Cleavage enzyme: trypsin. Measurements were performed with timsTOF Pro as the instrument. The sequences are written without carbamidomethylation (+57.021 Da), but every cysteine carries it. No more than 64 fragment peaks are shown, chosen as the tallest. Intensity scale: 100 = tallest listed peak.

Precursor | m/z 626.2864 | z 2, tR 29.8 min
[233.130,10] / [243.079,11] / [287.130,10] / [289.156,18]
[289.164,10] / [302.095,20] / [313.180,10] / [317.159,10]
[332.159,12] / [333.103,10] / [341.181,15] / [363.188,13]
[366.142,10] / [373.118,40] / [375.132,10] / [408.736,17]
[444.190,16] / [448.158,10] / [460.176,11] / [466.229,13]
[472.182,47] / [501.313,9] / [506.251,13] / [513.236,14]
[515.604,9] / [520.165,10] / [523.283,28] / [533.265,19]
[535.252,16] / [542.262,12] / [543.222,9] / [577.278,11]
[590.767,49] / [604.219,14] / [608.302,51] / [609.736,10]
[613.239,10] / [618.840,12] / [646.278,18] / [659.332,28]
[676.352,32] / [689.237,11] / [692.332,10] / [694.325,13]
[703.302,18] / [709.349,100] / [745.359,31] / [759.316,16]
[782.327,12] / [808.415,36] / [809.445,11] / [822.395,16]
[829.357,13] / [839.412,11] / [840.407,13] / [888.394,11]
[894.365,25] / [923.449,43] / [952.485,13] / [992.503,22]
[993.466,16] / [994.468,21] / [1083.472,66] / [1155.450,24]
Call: APCDVTGQFEK
Match confidence: 99%
PTMs: only the fixed ones
Elemental formula: C53H82N14O19S
Error: -1.5 ppm
Share of listed intensity explained: 40%
Bond coverage: 7 of 10
Precursor neutral mass: 1250.558 Da
Order not fixed by the main ion series: G7-Q8, F9-K11
What each peak is: 709.349 (y6); 1083.472 (y9); 608.302 (y5); 590.767 (y10 2+); 472.182 (int PCDV); 923.449 (y8); 373.118 (int PCD); 808.415 (y7); 533.265 (y4-H2O); 829.357 (b8); 375.132 (int CDV); 692.332 (y6-NH3); 543.222 (b5)